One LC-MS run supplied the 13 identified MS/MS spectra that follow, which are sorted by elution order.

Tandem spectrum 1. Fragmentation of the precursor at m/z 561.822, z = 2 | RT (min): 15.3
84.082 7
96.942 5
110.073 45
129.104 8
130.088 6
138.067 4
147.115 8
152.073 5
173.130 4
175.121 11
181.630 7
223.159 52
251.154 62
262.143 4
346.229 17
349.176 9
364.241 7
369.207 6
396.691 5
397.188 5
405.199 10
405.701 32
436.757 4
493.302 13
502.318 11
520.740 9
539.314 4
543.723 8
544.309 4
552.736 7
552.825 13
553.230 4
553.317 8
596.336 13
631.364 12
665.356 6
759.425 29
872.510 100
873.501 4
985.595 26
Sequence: HLLQEAKQR - 0.99
Chemical formula: C48H83N17O14
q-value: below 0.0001
Residues whose order the peaks leave open: A6-Q8
Ions assigned: 84.082 -> imm(K-17), 110.073 -> imm(H), 175.121 -> y1, 223.159 -> a2, 251.154 -> b2, 346.229 -> b3-18, 364.241 -> b3, 436.757 -> y7^2+, 493.302 -> y8^2+, 502.318 -> y4, 552.825 -> prec-18^2+, 553.317 -> prec-17^2+, 631.364 -> y5, 759.425 -> y6, 872.510 -> y7, 985.595 -> y8

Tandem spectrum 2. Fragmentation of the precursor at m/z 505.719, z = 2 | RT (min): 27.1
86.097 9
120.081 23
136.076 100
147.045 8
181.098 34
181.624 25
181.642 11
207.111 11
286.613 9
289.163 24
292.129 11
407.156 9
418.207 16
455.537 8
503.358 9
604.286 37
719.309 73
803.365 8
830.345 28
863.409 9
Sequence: YQDWEGGR - 0.99
Chemical formula: C44H59N13O15
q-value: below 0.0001
Residues whose order the peaks leave open: Y1-Q2, G6-R8
Ions assigned: 136.076 -> imm(Y), 289.163 -> y3, 292.129 -> b2, 407.156 -> b3, 418.207 -> y4, 604.286 -> y5, 719.309 -> y6, 830.345 -> y7-17

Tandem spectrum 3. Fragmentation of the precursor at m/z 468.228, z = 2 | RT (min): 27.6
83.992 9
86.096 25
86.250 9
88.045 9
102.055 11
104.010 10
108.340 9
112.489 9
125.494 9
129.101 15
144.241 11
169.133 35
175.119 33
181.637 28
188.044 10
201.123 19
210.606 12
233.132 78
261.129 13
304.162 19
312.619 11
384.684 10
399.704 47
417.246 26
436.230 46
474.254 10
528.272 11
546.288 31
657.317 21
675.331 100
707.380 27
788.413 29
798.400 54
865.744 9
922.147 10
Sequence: M[Oxidation]LEEIER - 0.99
Chemical formula: C38H66N10O15S
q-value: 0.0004
Residues whose order the peaks leave open: none
Ions assigned: 86.096 -> imm(L/I), 102.055 -> imm(E), 175.119 -> y1, 233.132 -> a2, 261.129 -> b2, 304.162 -> y2, 417.246 -> y3, 436.230 -> prec-64^2+, 546.288 -> y4, 657.317 -> y5-18, 675.331 -> y5, 788.413 -> y6

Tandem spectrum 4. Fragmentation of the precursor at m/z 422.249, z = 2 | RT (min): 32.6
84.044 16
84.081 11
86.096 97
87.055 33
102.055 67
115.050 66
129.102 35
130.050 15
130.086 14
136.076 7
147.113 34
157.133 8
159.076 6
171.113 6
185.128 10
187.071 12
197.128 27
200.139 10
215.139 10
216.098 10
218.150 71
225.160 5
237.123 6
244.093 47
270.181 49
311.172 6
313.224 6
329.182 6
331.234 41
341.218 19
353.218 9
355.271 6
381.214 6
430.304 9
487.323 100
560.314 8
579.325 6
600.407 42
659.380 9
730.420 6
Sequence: GGEIGVIAK - 0.99
Chemical formula: C37H66N10O12
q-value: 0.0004
Residues whose order the peaks leave open: none
Ions assigned: 84.044 -> imm(E-18), 84.081 -> imm(K-17), 86.096 -> imm(L/I), 87.055 -> a2, 102.055 -> imm(E), 115.050 -> b2, 129.102 -> y1-18, 130.086 -> y1-17, 147.113 -> y1, 157.133 -> int. IA-28, 159.076 -> int. GE-28, 171.113 -> int. IG, 185.128 -> int. IA, 187.071 -> int. GE, 200.139 -> y2-18, 216.098 -> a3, 218.150 -> y2, 244.093 -> b3, 270.181 -> int. IGV, 313.224 -> y3-18, 331.234 -> y3, 341.218 -> int. GVIA, 430.304 -> y4, 487.323 -> y5, 600.407 -> y6

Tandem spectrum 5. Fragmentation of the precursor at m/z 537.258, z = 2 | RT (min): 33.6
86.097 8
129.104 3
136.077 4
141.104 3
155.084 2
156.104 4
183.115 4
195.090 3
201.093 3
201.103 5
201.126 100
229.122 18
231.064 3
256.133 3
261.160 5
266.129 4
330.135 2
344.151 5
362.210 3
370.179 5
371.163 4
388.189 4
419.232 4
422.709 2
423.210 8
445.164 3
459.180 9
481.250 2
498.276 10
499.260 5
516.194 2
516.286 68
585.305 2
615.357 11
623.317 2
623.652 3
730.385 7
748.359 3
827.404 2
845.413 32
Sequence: DIDDVPGTNK - 0.99
Chemical formula: C44H72N12O19
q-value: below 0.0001
Residues whose order the peaks leave open: D1-I2, N9-K10
Ions assigned: 86.097 -> imm(L/I), 129.104 -> y1-18, 155.084 -> int. PG, 201.126 -> a2, 229.122 -> b2, 231.064 -> int. DD, 256.133 -> int. PGT, 261.160 -> y2, 330.135 -> int. DDV, 344.151 -> b3, 362.210 -> y3, 370.179 -> int. PGTN, 419.232 -> y4, 423.210 -> y8^2+, 459.180 -> b4, 498.276 -> y5-18, 499.260 -> y5-17, 516.286 -> y5, 615.357 -> y6, 730.385 -> y7, 827.404 -> y8-18, 845.413 -> y8

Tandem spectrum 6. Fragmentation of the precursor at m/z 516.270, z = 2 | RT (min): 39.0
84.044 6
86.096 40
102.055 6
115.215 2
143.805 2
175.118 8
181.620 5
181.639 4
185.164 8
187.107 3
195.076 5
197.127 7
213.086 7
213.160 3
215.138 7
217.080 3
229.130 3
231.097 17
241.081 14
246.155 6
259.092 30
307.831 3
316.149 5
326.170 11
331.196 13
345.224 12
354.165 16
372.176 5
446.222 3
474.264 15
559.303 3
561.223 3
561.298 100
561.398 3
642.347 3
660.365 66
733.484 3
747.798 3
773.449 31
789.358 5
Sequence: EEIVSEVAR - 0.99
Chemical formula: C43H74N12O17
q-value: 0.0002
Residues whose order the peaks leave open: none
Ions assigned: 84.044 -> imm(E-18), 86.096 -> imm(L/I), 102.055 -> a1, 175.118 -> y1, 185.164 -> int. IV-28, 187.107 -> int. VS, 213.160 -> int. IV, 217.080 -> int. SE, 229.130 -> y2-17, 231.097 -> a2, 241.081 -> b2-18, 246.155 -> y2, 259.092 -> b2, 316.149 -> int. VSE, 345.224 -> y3, 354.165 -> b3-18, 372.176 -> b3, 474.264 -> y4, 561.298 -> y5, 660.365 -> y6, 773.449 -> y7

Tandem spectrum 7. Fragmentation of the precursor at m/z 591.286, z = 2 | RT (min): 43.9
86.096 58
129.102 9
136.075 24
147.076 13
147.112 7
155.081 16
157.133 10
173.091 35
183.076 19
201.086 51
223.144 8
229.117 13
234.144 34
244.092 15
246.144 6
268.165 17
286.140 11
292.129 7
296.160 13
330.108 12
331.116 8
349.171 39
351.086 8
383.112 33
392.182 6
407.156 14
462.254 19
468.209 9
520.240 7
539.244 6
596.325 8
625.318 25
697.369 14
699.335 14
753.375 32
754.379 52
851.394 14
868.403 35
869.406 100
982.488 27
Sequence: EAIDGAYIDSK - 0.99
Chemical formula: C51H80N12O20
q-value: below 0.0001
Residues whose order the peaks leave open: E1-A2, G5-A6
Ions assigned: 86.096 -> imm(L/I), 129.102 -> y1-18, 136.075 -> imm(Y), 147.112 -> y1, 173.091 -> a2, 183.076 -> b2-18, 201.086 -> b2, 229.117 -> int. ID, 234.144 -> y2, 244.092 -> int. DGA, 286.140 -> int. IDG, 292.129 -> int. GAY, 296.160 -> b3-18, 349.171 -> y3, 392.182 -> int. YID, 407.156 -> int. DGAY, 462.254 -> y4, 468.209 -> b5-18, 539.244 -> b6-18, 625.318 -> y5, 753.375 -> y7, 868.403 -> y8

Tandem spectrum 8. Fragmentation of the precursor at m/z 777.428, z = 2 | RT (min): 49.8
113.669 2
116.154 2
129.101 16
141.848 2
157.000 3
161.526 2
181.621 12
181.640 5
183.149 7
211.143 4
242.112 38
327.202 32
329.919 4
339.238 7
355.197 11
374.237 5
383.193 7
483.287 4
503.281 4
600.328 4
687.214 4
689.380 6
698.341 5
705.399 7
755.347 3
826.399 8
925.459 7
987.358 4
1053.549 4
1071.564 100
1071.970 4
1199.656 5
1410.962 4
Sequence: SGPLKPGVESVEGAVK - 0.90
Chemical formula: C68H116N18O23
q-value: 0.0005
Residues whose order the peaks leave open: S1-G2, P6-E9, S10-V11, G13-K16
Ions assigned: 129.101 -> y1-18, 183.149 -> int. PL-28, 211.143 -> int. PL, 242.112 -> b3, 327.202 -> a4, 339.238 -> int. PLK, 355.197 -> b4, 374.237 -> y4, 383.193 -> int. PGVE, 483.287 -> b5, 503.281 -> y5, 600.328 -> y12^2+, 689.380 -> y7, 705.399 -> y14^2+, 1053.549 -> y11-18, 1071.564 -> y11, 1199.656 -> y12

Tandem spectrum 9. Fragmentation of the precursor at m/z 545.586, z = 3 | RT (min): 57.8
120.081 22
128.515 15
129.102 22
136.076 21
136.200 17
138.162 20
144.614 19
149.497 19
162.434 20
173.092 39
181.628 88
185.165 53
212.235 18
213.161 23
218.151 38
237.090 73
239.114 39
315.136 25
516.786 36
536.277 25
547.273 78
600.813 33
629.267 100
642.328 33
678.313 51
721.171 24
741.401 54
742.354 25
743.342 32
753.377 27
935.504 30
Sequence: THFNELSQMAEEAK - 0.90
Chemical formula: C69H107N19O25S
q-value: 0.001
Residues whose order the peaks leave open: T1-H2, F3-E5, S7-Q8, A10-E12, A13-K14
Ions assigned: 120.081 -> imm(F), 129.102 -> y1-18, 218.151 -> y2, 239.114 -> b2, 315.136 -> b5^2+, 547.273 -> y5, 629.267 -> b5, 678.313 -> y6, 742.354 -> b6

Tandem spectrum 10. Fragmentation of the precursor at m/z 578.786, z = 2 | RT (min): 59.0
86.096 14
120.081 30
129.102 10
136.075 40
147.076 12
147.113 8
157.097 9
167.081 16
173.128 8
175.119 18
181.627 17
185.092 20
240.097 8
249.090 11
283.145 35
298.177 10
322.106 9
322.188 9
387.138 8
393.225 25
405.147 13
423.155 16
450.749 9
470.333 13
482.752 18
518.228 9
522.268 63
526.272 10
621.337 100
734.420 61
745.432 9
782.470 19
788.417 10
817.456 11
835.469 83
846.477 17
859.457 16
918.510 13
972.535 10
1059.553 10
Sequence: SSM[Oxidation]TLVEAFR - 0.99
Chemical formula: C49H81N13O17S
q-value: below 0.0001
Residues whose order the peaks leave open: S1-M3
Ions assigned: 86.096 -> imm(L/I), 120.081 -> imm(F), 147.076 -> a2, 175.119 -> y1, 249.090 -> int. M[Oxidation]T, 322.106 -> b3, 322.188 -> y2, 393.225 -> y3, 405.147 -> b4-18, 423.155 -> b4, 482.752 -> y8-18^2+, 518.228 -> b5-18, 522.268 -> y4, 526.272 -> y9-18^2+, 621.337 -> y5, 734.420 -> y6, 817.456 -> y7-18, 835.469 -> y7, 918.510 -> y8-64

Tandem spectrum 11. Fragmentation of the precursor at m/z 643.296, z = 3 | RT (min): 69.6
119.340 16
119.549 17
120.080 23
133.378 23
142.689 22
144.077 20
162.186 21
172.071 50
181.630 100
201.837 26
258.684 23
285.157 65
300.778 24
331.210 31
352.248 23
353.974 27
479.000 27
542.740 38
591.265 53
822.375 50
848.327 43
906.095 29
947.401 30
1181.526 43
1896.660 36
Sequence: NGLFVDTPHVDDGDDVGR - 0.90
Chemical formula: C81H122N24O31
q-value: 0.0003
Residues whose order the peaks leave open: N1-G2, F4-T7, D11-D15, V16-R18
Ions assigned: 120.080 -> imm(F), 144.077 -> a2, 172.071 -> b2, 285.157 -> b3, 331.210 -> y3, 542.740 -> y10^2+, 591.265 -> y11^2+, 822.375 -> y15^2+, 848.327 -> y8, 947.401 -> y9, 1181.526 -> y11

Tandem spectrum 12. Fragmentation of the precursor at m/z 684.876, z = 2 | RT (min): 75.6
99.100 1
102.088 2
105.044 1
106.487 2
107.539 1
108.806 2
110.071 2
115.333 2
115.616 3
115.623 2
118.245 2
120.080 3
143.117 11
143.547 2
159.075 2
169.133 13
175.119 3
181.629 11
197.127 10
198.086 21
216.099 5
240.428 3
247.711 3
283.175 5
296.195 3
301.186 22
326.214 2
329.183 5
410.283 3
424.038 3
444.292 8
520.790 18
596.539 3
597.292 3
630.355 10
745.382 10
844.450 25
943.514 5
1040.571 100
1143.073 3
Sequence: ASGIPVVDADVVAR - 0.99
Chemical formula: C59H101N17O20
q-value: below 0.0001
Residues whose order the peaks leave open: A1-S2, A9-D10, V11-A13
Ions assigned: 159.075 -> b2, 169.133 -> int. PV-28, 175.119 -> y1, 197.127 -> int. PV, 198.086 -> b3-18, 216.099 -> b3, 296.195 -> int. PVV, 301.186 -> a4, 329.183 -> b4, 444.292 -> y4, 520.790 -> y10^2+, 630.355 -> y6, 745.382 -> y7, 844.450 -> y8, 943.514 -> y9, 1040.571 -> y10

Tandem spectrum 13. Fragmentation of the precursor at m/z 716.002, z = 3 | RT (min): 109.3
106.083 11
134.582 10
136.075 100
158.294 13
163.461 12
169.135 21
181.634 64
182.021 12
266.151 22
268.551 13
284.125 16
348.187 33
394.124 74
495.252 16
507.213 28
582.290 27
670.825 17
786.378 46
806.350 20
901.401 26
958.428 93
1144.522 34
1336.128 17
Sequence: DDYLIDAPVSVGDGFSFSGGK - 0.99
Chemical formula: C96H140N22O34
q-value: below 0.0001
Residues whose order the peaks leave open: D1-Y3, I5-A7, P8-V9, S10-V11, G14-F15, S18-K21
Ions assigned: 136.075 -> imm(Y), 284.125 -> int. DAP, 348.187 -> y4, 394.124 -> b3, 495.252 -> y5, 507.213 -> b4, 582.290 -> y6, 670.825 -> y14^2+, 786.378 -> y8, 806.350 -> b7, 901.401 -> y9, 958.428 -> y10, 1144.522 -> y12

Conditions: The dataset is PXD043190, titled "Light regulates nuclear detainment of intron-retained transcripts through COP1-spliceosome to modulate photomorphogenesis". Organism: Arabidopsis thaliana. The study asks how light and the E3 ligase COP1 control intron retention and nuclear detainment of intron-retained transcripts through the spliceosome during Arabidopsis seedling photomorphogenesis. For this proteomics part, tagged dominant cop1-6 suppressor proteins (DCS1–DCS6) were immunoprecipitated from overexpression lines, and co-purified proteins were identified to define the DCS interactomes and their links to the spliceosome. Conditions of this sample: genotype: DCS2 overexpression (YFP tag); treatment: immunoprecipitation bait DCS2 (YFP tag). Protein digestion was performed with trypsin. Fragmentation: HCD; instrument: Orbitrap Fusion.